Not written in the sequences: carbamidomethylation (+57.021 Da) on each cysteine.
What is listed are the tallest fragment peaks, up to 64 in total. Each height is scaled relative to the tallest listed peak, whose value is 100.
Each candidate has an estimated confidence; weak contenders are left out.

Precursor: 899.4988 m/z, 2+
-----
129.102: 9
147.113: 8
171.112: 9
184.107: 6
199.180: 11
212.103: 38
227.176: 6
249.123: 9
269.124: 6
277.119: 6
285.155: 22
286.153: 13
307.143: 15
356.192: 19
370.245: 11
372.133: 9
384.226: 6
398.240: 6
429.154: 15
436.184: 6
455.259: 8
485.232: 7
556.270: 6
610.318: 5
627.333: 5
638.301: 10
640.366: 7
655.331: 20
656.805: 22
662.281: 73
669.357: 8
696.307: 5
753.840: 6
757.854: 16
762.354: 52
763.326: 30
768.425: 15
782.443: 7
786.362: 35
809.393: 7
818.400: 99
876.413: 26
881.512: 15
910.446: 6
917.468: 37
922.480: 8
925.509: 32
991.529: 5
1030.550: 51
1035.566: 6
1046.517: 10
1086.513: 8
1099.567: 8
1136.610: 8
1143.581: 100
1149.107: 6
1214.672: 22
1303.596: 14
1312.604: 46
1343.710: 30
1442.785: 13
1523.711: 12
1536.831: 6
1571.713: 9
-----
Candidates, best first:
1. VAGQVEAILVPTASGETR - 90%
PTMs: none
Elemental formula: C77H132N22O27
Calculated mass: 1796.9632 Da
Precursor error: +11.0 ppm
Matched intensity: 29%
Cleavages seen: 7 of 17
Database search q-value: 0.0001
Order not fixed by the main ion series: V1-A2, G3-Q4, A7-I8, P11-R18
Fragment assignments:
-----
129.102: 9 unknown
147.113: 8 unknown
171.112: 9 b2
184.107: 6 unknown
199.180: 11 unknown
212.103: 38 unknown
227.176: 6 unknown
249.123: 9 unknown
269.124: 6 unknown
277.119: 6 unknown
285.155: 22 int GQV
286.153: 13 unknown
307.143: 15 unknown
356.192: 19 b4
370.245: 11 unknown
372.133: 9 unknown
384.226: 6 unknown
398.240: 6 unknown
429.154: 15 unknown
436.184: 6 unknown
455.259: 8 b5
485.232: 7 unknown
556.270: 6 unknown
610.318: 5 unknown
627.333: 5 unknown
638.301: 10 unknown
640.366: 7 unknown
655.331: 20 unknown
656.805: 22 unknown
662.281: 73 unknown
669.357: 8 unknown
696.307: 5 unknown
753.840: 6 unknown
757.854: 16 unknown
762.354: 52 unknown
763.326: 30 unknown
768.425: 15 b8
782.443: 7 unknown
786.362: 35 unknown
809.393: 7 unknown
818.400: 99 y8
876.413: 26 unknown
881.512: 15 b9
910.446: 6 unknown
917.468: 37 y9
922.480: 8 unknown
925.509: 32 unknown
991.529: 5 unknown
1030.550: 51 y10
1035.566: 6 unknown
1046.517: 10 unknown
1086.513: 8 unknown
1099.567: 8 unknown
1136.610: 8 unknown
1143.581: 100 unknown
1149.107: 6 unknown
1214.672: 22 y12
1303.596: 14 unknown
1312.604: 46 unknown
1343.710: 30 y13
1442.785: 13 y14
1523.711: 12 unknown
1536.831: 6 unknown
1571.713: 9 unknown
-----

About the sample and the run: The proteins underwent trypsin digestion. Acquired on Orbitrap Exploris 480 with HCD.